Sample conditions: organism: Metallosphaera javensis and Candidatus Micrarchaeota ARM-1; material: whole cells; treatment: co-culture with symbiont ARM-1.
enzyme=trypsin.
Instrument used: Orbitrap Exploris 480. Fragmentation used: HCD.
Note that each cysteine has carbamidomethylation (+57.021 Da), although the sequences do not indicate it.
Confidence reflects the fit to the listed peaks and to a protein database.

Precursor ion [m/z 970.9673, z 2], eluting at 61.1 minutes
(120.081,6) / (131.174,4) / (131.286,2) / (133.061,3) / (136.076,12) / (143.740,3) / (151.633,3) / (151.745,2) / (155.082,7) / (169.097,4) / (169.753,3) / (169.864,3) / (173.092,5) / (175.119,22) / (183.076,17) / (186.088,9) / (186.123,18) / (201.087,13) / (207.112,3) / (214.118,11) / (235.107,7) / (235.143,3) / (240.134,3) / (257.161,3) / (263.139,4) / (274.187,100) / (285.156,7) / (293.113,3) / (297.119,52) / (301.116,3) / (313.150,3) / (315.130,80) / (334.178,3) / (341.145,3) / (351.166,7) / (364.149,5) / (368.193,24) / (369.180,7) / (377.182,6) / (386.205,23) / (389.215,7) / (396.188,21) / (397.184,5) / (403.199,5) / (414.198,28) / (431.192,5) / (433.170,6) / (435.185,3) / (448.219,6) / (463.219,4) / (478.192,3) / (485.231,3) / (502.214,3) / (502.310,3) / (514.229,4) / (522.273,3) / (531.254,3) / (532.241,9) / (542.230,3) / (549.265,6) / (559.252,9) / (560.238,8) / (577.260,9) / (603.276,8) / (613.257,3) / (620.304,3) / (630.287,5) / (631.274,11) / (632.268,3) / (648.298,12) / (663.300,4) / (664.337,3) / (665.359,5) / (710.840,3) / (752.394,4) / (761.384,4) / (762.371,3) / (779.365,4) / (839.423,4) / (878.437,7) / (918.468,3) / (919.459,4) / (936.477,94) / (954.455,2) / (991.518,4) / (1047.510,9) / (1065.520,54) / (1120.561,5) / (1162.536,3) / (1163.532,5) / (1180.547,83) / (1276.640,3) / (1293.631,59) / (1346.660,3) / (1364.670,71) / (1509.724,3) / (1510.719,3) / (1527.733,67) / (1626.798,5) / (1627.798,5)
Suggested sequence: EANVYAIDEPSSYLDVR
Confidence: 0.99
Theoretical neutral mass: 1939.9163 Da
Error: +1.9 ppm
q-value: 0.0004
Observed mass: 1939.920 Da
Matched peaks: 136.076 imm Y, 173.092 a2, 175.119 y1, 183.076 b2-H2O, 186.088 AN internal, 186.123 NV-CO internal, 201.087 b2, 207.112 YA-CO internal, 214.118 NV internal, 235.107 YA internal, 235.143 VY-CO internal, 257.161 y2-NH3, 263.139 VY internal, 274.187 y2, 285.156 ANV internal, 297.119 b3-H2O, 315.130 b3, 334.178 VYA internal, 377.182 NVY internal, 386.205 a4, 389.215 y3, 396.188 b4-H2O, 414.198 b4, 435.185 PSSY internal, 448.219 ANVY internal, 463.219 YAID internal, 549.265 a5, 559.252 b5-H2O, 560.238 b5-NH3, 577.260 b5, 620.304 a6, 630.287 b6-H2O, 631.274 b6-NH3, 648.298 b6, 663.300 PSSYLD internal, 665.359 y5, 752.394 y6, 761.384 b7, 839.423 y7, 918.468 y8-H2O, 919.459 y8-NH3, 936.477 y8, 1047.510 y9-H2O, 1065.520 y9, 1162.536 y10-H2O, 1180.547 y10, 1293.631 y11, 1346.660 y12-H2O, 1364.670 y12, 1509.724 y13-H2O, 1510.719 y13-H2O isotope, 1527.733 y13, 1626.798 y14, 1627.798 y14 isotope